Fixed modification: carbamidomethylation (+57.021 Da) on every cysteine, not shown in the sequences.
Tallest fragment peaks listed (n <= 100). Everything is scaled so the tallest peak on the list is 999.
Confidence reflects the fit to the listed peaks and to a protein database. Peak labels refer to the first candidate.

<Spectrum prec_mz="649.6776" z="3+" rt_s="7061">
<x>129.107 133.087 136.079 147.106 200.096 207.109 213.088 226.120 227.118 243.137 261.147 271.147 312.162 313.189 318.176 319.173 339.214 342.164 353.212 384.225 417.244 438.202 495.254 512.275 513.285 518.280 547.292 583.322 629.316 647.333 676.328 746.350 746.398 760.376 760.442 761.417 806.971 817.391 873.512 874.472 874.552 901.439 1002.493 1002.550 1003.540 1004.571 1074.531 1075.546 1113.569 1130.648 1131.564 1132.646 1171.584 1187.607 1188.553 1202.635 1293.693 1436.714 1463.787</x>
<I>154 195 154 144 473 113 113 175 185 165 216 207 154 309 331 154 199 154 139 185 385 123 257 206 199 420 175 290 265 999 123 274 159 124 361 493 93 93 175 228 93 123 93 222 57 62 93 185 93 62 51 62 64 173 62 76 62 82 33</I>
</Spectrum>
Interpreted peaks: 318.176 -> y3 +GNK; 417.244 -> y4 +V; 647.333 -> y6 +ET; 873.512 -> y8 +LL; 1002.550 -> y9 +E; 874.472 -> y16²⁺; 313.189 -> b3 +AQL; 384.225 -> b4 +A; 512.275 -> b5 +Q; 583.322 -> b6 +A; 746.398 -> b7 +Y; 1074.531 -> b10 +AQE; 1187.607 -> b11 +L; 629.316 -> y6-H2O; 1113.569 -> y10-NH3; 495.254 -> b5-NH3
Candidate sequences:
* AQLAQAYAQELLETVGNK 99%
Modified residues: none
Explained intensity: 39%
Bond coverage: 12 of 17
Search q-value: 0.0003
Precursor neutral mass: 1946.011 Da

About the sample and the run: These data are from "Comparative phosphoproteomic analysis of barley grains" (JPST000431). The study asks how abscisic acid signalling through protein phosphorylation changes during after-ripening, when barley seed dormancy is lost. Phosphoproteomes of embryos from barley grains were compared. Sample details: organism: Hordeum vulgare; material: seed embryo; extract: phosphopeptide enrichment (HAMMOC). The peptides come from proteins digested with trypsin. MS instrument: TripleTOF 5600.